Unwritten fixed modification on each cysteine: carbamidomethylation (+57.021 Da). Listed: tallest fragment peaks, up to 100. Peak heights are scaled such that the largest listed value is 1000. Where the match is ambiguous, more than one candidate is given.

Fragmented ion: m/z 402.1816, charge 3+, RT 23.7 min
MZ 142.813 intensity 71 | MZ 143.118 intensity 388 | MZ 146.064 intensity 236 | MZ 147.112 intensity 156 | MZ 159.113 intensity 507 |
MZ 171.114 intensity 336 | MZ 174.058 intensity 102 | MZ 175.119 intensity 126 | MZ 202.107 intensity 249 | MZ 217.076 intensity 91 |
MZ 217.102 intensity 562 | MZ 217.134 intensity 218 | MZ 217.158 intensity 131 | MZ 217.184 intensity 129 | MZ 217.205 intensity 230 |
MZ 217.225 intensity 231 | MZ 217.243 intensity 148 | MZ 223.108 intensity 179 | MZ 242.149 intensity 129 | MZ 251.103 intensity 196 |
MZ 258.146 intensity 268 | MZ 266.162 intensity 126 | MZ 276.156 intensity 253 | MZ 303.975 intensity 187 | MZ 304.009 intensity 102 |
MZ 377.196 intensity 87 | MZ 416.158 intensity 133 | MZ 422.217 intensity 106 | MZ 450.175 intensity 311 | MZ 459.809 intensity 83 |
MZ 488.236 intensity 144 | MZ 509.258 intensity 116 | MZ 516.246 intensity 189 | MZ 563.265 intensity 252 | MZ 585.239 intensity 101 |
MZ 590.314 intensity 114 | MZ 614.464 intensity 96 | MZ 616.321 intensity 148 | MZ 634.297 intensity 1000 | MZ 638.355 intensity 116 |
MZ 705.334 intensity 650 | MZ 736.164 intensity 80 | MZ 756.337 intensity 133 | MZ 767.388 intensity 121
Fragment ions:
  147.112 y1
  276.156 y2
  488.236 y4
  616.321 y5
  377.196 y6 2+
  516.246 y8 2+
  174.058 b1
  258.146 y2-H2O
  146.064 a1
Best match: [+42.0106]-MDYHKPDEK - confident, 99%
Elemental formula: C52H77N13O18S
Precursor mass error: -0.0 ppm
Intensity explained: 17%
Bond coverage: 6 of 8
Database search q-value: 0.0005
From protein: transketolase (tktb, Q6PHI8)
Position in protein: 1-9

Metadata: Biological source: Danio rerio. Protein digestion was performed with trypsin. Recorded with HCD fragmentation (instrument: Q Exactive HF).